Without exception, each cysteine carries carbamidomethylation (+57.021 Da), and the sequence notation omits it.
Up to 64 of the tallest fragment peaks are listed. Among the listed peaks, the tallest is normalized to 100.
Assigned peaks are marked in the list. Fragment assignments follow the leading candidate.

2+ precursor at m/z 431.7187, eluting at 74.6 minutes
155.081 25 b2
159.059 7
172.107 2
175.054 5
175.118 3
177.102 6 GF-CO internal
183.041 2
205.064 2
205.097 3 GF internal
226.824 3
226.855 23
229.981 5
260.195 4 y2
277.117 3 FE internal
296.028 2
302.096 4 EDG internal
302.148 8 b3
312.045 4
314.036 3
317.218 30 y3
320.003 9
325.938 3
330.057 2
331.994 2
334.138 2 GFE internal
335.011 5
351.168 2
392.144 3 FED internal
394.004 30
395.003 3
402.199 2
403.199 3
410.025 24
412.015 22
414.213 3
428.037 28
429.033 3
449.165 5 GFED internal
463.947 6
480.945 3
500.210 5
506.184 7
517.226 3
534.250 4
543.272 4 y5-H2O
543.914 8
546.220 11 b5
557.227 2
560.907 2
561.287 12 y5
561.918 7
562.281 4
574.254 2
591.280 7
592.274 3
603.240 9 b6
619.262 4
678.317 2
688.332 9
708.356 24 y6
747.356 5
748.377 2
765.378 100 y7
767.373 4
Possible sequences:
#1 PGFEDGIK: 95%
Modified residues: none
Formula: C39H59N9O13
Calculated mass: 861.4232 Da
Bond coverage: 5 of 7
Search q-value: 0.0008
Protein: Trigger factor (tig, P0A851)
Position in protein: 196-203
Taxon: Escherichia coli
Neutral mass: 861.423 Da
Cleavage: one end was not made by the enzyme

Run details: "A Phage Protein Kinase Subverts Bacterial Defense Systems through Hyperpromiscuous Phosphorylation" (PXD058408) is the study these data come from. Source species: Escherichia coli. Experimental condition: material: cells. The proteins underwent trypsin digestion. Fragmentation: HCD.